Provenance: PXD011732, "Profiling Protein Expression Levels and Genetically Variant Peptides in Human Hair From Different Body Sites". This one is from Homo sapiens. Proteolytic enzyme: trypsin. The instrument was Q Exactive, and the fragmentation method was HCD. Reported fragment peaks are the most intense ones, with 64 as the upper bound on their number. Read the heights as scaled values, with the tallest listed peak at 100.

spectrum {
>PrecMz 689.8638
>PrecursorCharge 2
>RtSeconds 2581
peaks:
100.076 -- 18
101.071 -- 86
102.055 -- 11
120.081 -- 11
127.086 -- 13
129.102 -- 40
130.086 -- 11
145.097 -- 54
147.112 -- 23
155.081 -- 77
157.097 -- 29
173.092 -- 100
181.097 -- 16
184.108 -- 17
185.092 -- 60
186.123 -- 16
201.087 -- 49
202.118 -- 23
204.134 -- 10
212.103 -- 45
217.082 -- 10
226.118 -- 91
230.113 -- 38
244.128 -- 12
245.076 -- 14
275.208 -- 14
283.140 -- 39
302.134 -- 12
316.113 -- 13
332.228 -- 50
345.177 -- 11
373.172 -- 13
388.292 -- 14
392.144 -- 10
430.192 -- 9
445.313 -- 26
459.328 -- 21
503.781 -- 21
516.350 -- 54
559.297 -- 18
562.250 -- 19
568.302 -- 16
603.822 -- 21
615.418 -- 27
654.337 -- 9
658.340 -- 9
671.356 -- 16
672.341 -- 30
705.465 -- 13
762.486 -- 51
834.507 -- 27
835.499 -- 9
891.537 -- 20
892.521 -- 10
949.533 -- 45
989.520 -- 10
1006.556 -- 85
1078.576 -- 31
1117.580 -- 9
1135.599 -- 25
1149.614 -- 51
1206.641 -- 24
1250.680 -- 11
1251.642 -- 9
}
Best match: TAAENEFVT[+27.9949]LKK (85%)
Modifications: formylation on T9
Matched intensity: 40%
Backbone bonds with an ion: 7 of 11
Observed mass: 1377.713 Da
Annotated peaks: [(173.092, "b2"), (226.118, "b3-18"), (1006.556, "y8"), (155.081, "b2-18"), (145.097, "a2"), (129.102, "y1-18"), (1135.599, "y9"), (1206.641, "y10"), (147.112, "y1"), (603.822, "y10^2"), (503.781, "y8^2"), (559.297, "y9-18^2"), (568.302, "y9^2"), (388.292, "y3"), (275.208, "y2"), (373.172, "b4"), (244.128, "b3"), (102.055, "Imm-E"), (130.086, "y1-17"), (345.177, "a4"), (120.081, "Imm-F"), (892.521, "y7"), (1117.580, "y9-18")]